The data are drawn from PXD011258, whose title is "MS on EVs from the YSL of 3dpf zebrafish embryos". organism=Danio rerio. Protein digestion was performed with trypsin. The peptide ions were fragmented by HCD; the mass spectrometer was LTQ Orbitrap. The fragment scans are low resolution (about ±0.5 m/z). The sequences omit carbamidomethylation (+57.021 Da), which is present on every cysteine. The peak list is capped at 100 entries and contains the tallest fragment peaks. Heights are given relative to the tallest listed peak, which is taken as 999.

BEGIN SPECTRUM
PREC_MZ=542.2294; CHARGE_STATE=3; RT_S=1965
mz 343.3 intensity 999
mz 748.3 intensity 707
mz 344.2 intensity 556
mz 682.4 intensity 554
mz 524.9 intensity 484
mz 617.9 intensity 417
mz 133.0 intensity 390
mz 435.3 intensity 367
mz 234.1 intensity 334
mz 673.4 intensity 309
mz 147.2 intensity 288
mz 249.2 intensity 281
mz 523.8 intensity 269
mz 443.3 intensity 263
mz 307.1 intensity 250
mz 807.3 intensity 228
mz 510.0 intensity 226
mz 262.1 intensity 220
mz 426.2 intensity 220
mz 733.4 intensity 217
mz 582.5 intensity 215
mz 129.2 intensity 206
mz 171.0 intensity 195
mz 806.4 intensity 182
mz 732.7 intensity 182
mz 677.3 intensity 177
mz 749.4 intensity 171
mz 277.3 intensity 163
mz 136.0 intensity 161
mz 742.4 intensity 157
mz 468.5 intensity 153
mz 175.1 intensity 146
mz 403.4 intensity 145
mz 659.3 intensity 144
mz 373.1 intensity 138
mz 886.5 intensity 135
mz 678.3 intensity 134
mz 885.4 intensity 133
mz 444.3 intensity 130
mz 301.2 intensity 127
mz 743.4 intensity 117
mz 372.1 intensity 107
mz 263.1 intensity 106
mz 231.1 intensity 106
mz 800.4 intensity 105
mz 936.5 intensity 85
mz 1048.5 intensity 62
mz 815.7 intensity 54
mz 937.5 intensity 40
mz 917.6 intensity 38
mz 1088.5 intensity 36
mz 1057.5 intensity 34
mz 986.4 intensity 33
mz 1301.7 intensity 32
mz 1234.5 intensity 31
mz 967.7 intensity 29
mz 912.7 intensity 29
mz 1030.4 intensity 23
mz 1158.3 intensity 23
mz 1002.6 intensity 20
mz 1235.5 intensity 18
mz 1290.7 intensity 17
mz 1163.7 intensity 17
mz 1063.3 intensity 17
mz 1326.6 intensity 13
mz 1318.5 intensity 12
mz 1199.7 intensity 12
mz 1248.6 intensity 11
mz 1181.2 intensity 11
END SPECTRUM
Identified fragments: y1 at 147.2, y2 at 307.1, y4 at 435.3, y6 at 677.3, y7 at 748.3, y8 at 885.4, y8++ at 443.3, y9 at 1048.5, y9++ at 524.9, y10++ at 582.5, y11 at 1234.5, y11++ at 617.9, y12++ at 682.4, y13++ at 732.7, b2 at 262.1, b12 at 1318.5, y6-H2O at 659.3, y9-H2O at 1030.4, y12-H2O++ at 673.4, b3-H2O at 373.1, a1 at 133.0, a2 at 234.1, imm Y at 136.0, y7 M+1 at 749.4, y11 M+1 at 1235.5
Top hit: CTEADYHAIEGACK
Estimated confidence: 99%
Mods: only the fixed ones; Calculated mass: 1623.6657 Da; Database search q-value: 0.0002; Neutral mass: 1623.666 Da